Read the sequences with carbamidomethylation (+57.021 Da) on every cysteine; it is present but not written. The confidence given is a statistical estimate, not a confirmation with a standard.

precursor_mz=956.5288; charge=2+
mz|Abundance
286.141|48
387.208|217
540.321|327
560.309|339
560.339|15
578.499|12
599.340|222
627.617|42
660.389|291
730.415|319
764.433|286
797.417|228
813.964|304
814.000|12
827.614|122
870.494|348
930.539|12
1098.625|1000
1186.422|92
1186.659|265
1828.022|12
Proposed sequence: GDIVLTQSPASLAVSLGQR
Est. probability: 90%
Modifications: none | Formula: C82H142N24O28 | Calculated mass: 1911.0425 Da | Explained intensity: 69% | Backbone bonds with an ion: 8 of 18 | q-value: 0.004 | Neutral mass: 1911.043 Da | Cleavage: one end was not made by the enzyme | Order not fixed by the main ion series: G1-D2, L5-T6, Q7-S8, P9-A10, S11-L12, A13-V14, S15-R19
Ion assignments: 1098.625 -> y11; 870.494 -> y17 2+; 560.309 -> y5; 730.415 -> y7; 813.964 -> y16 2+; 764.433 -> y15 2+; 797.417 -> b8-NH3; 599.340 -> b6; 286.141 -> b3; 930.539 -> y9

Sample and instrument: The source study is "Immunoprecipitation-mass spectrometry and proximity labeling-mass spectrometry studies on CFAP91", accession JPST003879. The origin of the sample is Mus musculus. Experimental condition: method: nanoLC-MS/MS, timsTOF Pro. Protease used: trypsin.